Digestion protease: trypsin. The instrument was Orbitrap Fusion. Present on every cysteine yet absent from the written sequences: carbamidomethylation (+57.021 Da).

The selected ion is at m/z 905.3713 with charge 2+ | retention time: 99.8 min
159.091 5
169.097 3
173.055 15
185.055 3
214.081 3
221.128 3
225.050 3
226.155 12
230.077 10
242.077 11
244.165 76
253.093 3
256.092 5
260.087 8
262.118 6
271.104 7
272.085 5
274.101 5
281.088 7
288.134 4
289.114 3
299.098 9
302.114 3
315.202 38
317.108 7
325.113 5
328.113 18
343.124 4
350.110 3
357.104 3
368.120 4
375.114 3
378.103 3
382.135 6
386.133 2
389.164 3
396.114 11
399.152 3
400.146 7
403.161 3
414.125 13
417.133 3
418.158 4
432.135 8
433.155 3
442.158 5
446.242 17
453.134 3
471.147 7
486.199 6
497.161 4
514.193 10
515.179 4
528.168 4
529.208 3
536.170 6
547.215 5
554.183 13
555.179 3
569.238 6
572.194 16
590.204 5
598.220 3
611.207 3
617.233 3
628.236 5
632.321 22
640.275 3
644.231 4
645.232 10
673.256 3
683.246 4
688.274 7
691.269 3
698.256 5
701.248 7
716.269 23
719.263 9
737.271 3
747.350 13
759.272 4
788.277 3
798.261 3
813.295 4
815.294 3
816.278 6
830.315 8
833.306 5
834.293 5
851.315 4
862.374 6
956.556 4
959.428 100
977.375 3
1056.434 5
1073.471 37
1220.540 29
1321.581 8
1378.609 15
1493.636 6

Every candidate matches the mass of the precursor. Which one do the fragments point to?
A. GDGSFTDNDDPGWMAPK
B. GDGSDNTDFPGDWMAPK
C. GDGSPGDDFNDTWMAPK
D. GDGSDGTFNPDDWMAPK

Result: D, GDGSDGTFNPDDWMAPK. Matched b and y ion counts: 8 for A, 11 for B, 9 for C and 19 for D.

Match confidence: 99%
Labelled peaks:
- 959.43: y8
- 244.17: y2
- 315.20: y3
- 1073.47: y9
- 1220.54: y10
- 716.27: internal PDDWMA
- 632.32: y5
- 328.11: internal PDD
- 446.24: y4
- 572.19: b7-H2O
- 173.06: b2
- 1378.61: y12
- 747.35: y6
- 414.13: b5-H2O
- 226.16: y2-H2O
- 242.08: internal DGS-H2O
- 514.19: internal PDDW
- 230.08: b3
- 645.23: internal PDDWM
- 299.10: b4-H2O
- 719.26: b8-H2O
- 432.14: b5
- 1321.58: y11
- 260.09: internal DGS
- 471.15: b6-H2O
- 317.11: b4
- 862.37: y7
- 1493.64: y13
- 262.12: internal FN
- 442.16: internal NPDD
- 833.31: b9-H2O
- 590.20: b7
- 256.09: internal DGT-H2O
- 159.09: immonium W
- 274.10: internal DGT
- 834.29: b9-NH3
- 851.32: b9
- 302.11: internal DW
- 433.16: internal DWM
- 169.10: internal AP
- 375.11: internal DGSD
- 737.27: b8
- 289.11: a4
- 389.16: internal WMA